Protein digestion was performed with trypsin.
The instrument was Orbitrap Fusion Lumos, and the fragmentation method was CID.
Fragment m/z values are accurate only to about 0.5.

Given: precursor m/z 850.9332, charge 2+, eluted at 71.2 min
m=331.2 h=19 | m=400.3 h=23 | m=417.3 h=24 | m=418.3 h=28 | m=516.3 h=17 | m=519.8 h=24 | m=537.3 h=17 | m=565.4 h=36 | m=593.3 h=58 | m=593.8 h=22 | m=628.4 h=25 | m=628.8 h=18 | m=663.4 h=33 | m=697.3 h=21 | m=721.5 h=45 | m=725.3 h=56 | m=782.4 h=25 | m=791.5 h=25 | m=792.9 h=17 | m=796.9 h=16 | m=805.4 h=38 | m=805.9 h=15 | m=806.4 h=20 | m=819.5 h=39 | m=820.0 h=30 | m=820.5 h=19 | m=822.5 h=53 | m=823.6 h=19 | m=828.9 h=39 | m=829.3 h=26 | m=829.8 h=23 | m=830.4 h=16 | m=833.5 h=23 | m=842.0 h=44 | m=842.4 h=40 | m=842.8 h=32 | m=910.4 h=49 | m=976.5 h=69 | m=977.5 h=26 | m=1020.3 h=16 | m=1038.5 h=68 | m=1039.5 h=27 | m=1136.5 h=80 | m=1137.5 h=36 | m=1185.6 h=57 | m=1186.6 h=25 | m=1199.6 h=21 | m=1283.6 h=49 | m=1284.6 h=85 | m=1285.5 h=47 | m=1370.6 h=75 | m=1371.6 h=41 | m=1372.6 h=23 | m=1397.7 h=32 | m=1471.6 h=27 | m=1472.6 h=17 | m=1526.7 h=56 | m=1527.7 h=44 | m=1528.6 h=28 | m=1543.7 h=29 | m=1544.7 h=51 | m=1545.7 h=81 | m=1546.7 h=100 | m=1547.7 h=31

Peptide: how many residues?
It has 12 residues.

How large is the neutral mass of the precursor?
Mass (neutral) 1699.852 Da, computed as (m/z − 1.00728) × 2.

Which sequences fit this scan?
{"(tmt)-TSFC(cam)GQQFVLER": "almost certain"}

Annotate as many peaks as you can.
y3 +LER 417.3, y4 +V 516.3, y5 +F 663.4, y6 +Q 791.5, y8 +GQ 976.5, y9 +C(cam) 1136.5, y10 +F 1283.6, y11 +S 1370.6, b1 +(tmt)-T 331.2, b2 +S 418.3, b3 +F 565.4, b4 +C(cam) 725.3, b5 +G 782.4, b6 +Q 910.4, b7 +Q 1038.5, b8 +F 1185.6, b9 +V 1284.6, b10 +L 1397.7, b11 +E 1526.7, a3 537.3, a4 697.3, b2-H2O or y3-NH3 400.3, precursor-H2O 2+ 842.0, y8 M+1 977.5, b7 M+1 1039.5, y9 M+1 1137.5, b8 M+1 1186.6, b9 M+1 1285.5, y11 M+1 1371.6, b11 M+1 1527.7

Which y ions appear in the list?
y3, y4, y5, y6, y8, y9, y10 and y11.

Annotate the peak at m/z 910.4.
m/z: 910.4 | Ion: b6 | Description: the first 6 residues (TSFCGQ), charge 1+